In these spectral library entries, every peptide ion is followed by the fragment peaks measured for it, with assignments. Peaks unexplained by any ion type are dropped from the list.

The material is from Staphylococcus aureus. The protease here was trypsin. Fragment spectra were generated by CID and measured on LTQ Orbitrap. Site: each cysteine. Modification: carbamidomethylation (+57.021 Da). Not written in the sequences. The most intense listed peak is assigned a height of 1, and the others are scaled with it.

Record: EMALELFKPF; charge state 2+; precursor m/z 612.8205
	mass=226.155, h=0.015, id=internal KP
	mass=243.134, h=0.014, id=internal LE
	mass=261.090, h=0.010, id=b2
	mass=263.139, h=0.732, id=y2
	mass=314.118, h=0.018, id=b3-H2O
	mass=314.170, h=0.014, id=internal ALE
	mass=332.128, h=0.018, id=b3
	mass=391.234, h=0.331, id=y3
	mass=427.202, h=0.065, id=b4-H2O
	mass=445.212, h=0.039, id=b4
	mass=530.281, h=0.023, id=b9^2
	mass=530.783, h=0.029, id=b9^2 M+1
	mass=538.303, h=0.246, id=y4
	mass=556.244, h=0.144, id=b5-H2O
	mass=574.254, h=0.062, id=b5
	mass=603.815, h=0.092, id=precursor-H2O^2
	mass=651.387, h=0.266, id=y5
	mass=669.328, h=0.170, id=b6-H2O
	mass=687.339, h=0.113, id=b6
	mass=780.429, h=0.202, id=y6
	mass=816.396, h=0.329, id=b7-H2O
	mass=834.408, h=0.346, id=b7
	mass=893.513, h=0.068, id=y7
	mass=944.492, h=0.086, id=b8-H2O
	mass=962.502, h=1.000, id=b8
Est. probability: 99%

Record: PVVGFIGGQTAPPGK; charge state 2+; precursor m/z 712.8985
	mass=270.145, h=0.080, id=internal TAP
	mass=296.197, h=0.043, id=b3
	mass=301.187, h=0.098, id=y3
	mass=380.229, h=0.077, id=y4-H2O
	mass=398.240, h=0.976, id=y4
	mass=469.277, h=0.062, id=y5
	mass=472.293, h=0.038, id=a5
	mass=500.286, h=0.161, id=b5
	mass=570.323, h=0.038, id=y6
	mass=585.377, h=0.033, id=a6
	mass=613.371, h=0.190, id=b6
	mass=614.839, h=0.066, id=y13^2
	mass=670.392, h=0.036, id=b7
	mass=703.893, h=0.045, id=precursor-H2O^2
	mass=704.387, h=0.065, id=precursor-NH3^2
	mass=755.405, h=0.130, id=y8
	mass=812.426, h=0.436, id=y9
	mass=855.472, h=0.053, id=b9
	mass=925.510, h=0.219, id=y10
	mass=956.518, h=0.056, id=b10
	mass=1009.547, h=0.312, id=b11-H2O
	mass=1027.557, h=1.000, id=b11
	mass=1072.578, h=0.073, id=y11
	mass=1124.611, h=0.054, id=b12
	mass=1129.600, h=0.183, id=y12
	mass=1228.669, h=0.104, id=y13
Est. probability: 99%